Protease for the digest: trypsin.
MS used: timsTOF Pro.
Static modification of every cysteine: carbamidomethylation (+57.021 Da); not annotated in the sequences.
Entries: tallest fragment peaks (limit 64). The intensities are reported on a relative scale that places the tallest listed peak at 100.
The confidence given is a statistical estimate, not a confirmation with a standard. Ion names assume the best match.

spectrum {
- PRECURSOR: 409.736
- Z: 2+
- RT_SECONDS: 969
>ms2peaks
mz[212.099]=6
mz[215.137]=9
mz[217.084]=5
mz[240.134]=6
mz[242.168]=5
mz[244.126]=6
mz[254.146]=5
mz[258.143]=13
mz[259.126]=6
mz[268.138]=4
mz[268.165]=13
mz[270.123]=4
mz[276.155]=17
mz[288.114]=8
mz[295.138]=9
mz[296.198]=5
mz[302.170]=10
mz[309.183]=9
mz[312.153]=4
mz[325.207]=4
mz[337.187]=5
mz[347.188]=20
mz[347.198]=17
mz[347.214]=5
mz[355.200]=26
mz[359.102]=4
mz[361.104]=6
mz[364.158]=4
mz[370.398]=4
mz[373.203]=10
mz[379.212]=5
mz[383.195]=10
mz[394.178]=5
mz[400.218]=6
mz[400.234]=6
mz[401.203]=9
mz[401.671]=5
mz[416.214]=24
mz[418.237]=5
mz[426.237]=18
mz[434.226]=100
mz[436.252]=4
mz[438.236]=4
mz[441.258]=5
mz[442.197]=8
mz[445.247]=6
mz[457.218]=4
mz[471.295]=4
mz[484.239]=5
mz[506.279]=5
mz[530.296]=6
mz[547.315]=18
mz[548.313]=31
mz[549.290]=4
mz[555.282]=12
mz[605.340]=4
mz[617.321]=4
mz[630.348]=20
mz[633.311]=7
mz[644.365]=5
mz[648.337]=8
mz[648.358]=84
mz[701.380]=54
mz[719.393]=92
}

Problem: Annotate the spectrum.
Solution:
215.14  int(TI)
254.15  b3-18
258.14  y2-18
259.13  y2-17
276.16  y2
302.17  int(TIS)
347.19  y3
401.20  int(ISAE)
416.21  y4-18
434.23  y4
547.32  y5
630.35  y6-18
648.36  y6
701.38  y7-18
719.39  y7

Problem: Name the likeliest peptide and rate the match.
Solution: VATISAEK - secure